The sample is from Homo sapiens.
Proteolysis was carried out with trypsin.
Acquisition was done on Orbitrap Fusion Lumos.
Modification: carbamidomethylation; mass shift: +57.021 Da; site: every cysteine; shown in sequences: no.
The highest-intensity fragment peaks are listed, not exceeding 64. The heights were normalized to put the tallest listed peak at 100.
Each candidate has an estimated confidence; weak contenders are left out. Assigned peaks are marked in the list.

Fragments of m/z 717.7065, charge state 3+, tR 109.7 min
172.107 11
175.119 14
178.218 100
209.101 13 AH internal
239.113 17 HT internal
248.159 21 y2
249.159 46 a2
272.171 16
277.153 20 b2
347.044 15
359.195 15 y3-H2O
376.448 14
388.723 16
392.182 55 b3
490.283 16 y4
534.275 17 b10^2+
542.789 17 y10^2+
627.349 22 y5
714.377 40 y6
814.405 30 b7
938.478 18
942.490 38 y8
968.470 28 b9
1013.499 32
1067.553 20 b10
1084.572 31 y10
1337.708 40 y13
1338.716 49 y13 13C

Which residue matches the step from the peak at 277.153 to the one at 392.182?
The gap is 115.029, which matches aspartate (D), residue mass 115.027.

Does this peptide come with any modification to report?
No modifications to list.

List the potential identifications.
{"LYDIAHTPGVAADLSHIETK": 0.99}

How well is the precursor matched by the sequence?
Computed m/z 717.7075, giving -1.4 ppm error.

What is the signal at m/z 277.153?
Peak at m/z 277.153, assigned b2: the first 2 residues (LY), charge 1+.

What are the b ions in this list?
b2, b3, b7, b9 and b10.

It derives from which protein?
Malate dehydrogenase, mitochondrial (MDH2, P40926), residues 55 to 74.